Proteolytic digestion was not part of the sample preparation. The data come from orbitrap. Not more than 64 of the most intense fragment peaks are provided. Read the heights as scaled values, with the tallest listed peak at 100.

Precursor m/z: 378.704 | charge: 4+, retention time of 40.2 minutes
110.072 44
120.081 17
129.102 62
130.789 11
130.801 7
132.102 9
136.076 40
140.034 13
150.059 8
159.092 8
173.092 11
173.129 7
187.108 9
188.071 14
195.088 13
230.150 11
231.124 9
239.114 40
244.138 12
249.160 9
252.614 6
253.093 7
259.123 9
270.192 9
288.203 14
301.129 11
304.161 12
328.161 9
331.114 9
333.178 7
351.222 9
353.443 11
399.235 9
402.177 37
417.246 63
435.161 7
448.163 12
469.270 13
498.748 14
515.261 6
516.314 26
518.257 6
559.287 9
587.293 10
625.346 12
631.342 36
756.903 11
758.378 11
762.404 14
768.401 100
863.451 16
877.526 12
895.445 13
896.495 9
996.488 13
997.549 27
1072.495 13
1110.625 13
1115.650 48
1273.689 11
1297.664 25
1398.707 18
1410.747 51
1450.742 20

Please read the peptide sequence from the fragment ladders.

The neutral mass calculated from the precursor m/z 378.704 and charge 4+ is 1510.787 Da.

y series | from C-terminus | start H2O + H+ (19.018):
y1 132.102: +113.084 = L/I
y2 288.203: +156.101 = R
y3 417.246: +129.043 = E
y4 516.314: +99.068 = V
y5 631.342: +115.028 = D
y6 768.401: +137.059 = H
y7 896.495: +128.094 = K
y8 997.549: +101.054 = T
y9 1110.625: +113.076 = L/I
y10 1273.689: +163.064 = Y
y11 1410.747: +137.058 = H
Mass difference, last y ion to MH+: 101.05 = T

Beginning at a proton (1.007), read the b ions from the N-terminus:
b2 239.114: +238.107 = a gap (could be H + T, in either order)
b3 402.177: +163.063 = Y
b4 515.261: +113.084 = L/I
b 996.488: +481.227 = residues not identified by this step

Match = THYLTKHDVERL, mass (calc.) = 1510.789 Da. The masses do not tell L from I, so that choice is not read from the ladders.

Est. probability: 0.99
Fragment ions: y6 768.401, y3 417.246, y11 1410.747, immonium H 110.072, b2 239.114, immonium Y 136.076, b3 402.177, y5 631.342, y8 997.549, y4 516.314, b7-H2O 863.451, y2 288.203, b8²⁺ 498.748, y9 1110.625, b8 996.488, int(HY) 301.129, y11⁴⁺ 353.443, int(TK) 230.150, y10 1273.689, y7 896.495, y2-H2O 270.192, y3-H2O 399.235, y1 132.102, int(HD) 253.093, b4 515.261